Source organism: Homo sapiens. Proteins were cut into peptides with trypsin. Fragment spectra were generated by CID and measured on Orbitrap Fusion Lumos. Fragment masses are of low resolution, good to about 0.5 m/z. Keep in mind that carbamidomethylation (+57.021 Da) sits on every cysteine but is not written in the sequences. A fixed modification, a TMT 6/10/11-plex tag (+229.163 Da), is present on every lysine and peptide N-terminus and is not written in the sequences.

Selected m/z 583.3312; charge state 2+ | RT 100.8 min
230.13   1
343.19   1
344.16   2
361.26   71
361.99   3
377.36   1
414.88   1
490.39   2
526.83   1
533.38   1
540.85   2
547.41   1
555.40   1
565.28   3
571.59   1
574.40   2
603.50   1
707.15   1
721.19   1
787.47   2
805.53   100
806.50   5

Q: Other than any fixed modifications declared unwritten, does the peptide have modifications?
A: No, none.

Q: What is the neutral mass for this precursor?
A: 1164.648 Da. Working: subtract the proton mass 1.00728 from the m/z, then multiply by 2.

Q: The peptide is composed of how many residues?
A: The peptide has 7 residues.

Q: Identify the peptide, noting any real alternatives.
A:
1. FIISDWR, good

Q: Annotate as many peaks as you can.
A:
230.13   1 n/a
343.19   1 n/a
344.16   2 y2-NH3
361.26   71 y2
361.99   3 n/a
377.36   1 n/a
414.88   1 n/a
490.39   2 b2
526.83   1 n/a
533.38   1 n/a
540.85   2 n/a
547.41   1 n/a
555.40   1 n/a
565.28   3 n/a
571.59   1 n/a
574.40   2 parent-H2O++
603.50   1 n/a
707.15   1 n/a
721.19   1 n/a
787.47   2 b5-H2O
805.53   100 b5
806.50   5 b5 13C

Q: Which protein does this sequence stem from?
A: Protein FAM83A (FAM83A, Q86UY5), residues 244 to 250.

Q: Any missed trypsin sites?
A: None were missed.

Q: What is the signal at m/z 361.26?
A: m/z: 361.26 | Ion: y2 | Description: the last 2 residues (WR), charge 1+

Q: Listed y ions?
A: y2.